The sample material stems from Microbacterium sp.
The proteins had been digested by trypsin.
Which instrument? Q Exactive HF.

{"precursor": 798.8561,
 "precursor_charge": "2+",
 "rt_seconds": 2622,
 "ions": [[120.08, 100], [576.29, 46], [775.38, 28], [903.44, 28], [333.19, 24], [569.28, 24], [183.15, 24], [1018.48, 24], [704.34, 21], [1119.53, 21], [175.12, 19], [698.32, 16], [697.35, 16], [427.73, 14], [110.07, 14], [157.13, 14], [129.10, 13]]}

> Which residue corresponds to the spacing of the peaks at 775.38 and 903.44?
The residue mass of glutamine (Q) is 128.06, which matches the gap of 128.06.

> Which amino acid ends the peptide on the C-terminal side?
Arginine, written R.

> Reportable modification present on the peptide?
No, nothing to report.

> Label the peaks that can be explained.
175.12 = y1+, 333.19 = y3+, 576.29 = y5+, 704.34 = y6+, 775.38 = y7+, 903.44 = y8+, 1018.48 = y9+, 1119.53 = y10+, 120.08 = imm(F)

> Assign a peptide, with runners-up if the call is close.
{"GGFDTTDQAQGWSAR": 0.99}